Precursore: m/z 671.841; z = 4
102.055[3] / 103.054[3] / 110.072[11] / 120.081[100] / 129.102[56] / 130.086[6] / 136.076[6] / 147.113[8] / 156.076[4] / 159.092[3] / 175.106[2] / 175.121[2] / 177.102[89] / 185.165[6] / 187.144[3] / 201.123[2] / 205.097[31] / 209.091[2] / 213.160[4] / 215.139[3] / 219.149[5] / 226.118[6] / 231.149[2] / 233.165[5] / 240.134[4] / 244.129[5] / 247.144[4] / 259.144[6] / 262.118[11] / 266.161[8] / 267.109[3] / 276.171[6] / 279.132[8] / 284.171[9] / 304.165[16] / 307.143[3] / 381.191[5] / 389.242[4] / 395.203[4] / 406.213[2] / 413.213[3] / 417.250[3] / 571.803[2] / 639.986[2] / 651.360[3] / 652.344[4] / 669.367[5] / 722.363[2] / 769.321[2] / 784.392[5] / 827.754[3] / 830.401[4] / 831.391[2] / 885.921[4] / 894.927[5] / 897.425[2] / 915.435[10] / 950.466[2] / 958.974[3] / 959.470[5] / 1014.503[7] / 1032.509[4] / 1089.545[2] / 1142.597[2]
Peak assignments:
102.06  immonium E
110.07  immonium H
120.08  immonium F
129.10  y1-H2O+
130.09  y1-NH3+
147.11  y1+
177.10  a2+
185.17  internal-VL-CO
205.10  b2+
213.16  internal-VL
219.15  internal-FV-CO
244.13  internal-DK
247.14  internal-FV
262.12  b3+
266.16  y2-H2O+
267.11  internal-EH
276.17  internal-FK
284.17  y2+
304.17  internal-GFV
395.20  y3-H2O+
413.21  y3+
417.25  internal-GFVL
571.80  y9++
651.36  y5-H2O+
652.34  y5-NH3+
669.37  y5+
722.36  y12++
784.39  y6+
830.40  y14++
885.92  y15-H2O++
894.93  y15++
897.43  y7-H2O+
915.44  y7+
950.47  y16-NH3++
958.97  y16++
959.47  y16++ isotope
1014.50  y8+
1032.51  y17++
1142.60  y9+
Peptide call: GFGFVLFKESESVDKVMDQKEHK
Confidence in the match: secure
Could also be: none found
Formula: C121H186N30O37S; Theoretical neutral mass: 2683.3316 Da; Matched intensity: 84%; Bond coverage: 15 of 22; Protein match: Heterogeneous nuclear ribonucleoprotein D0 (HNRNPD, Q14103); Protein positions: 139-161; Precursor neutral mass: 2683.335 Da; Order not fixed by the main ion series: G1-F2, F4-L6, S10-E11, S12-D14, Q19-K20

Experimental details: The sample was taken from Homo sapiens. Recorded for this sample: material: peripheral blood mononuclear cells; treatment: inflammatory stimulation; extract: nuclear proteins; method: Q Exactive LC-MS/MS. Enzyme used for proteolysis: trypsin. Fragmentation was done with HCD.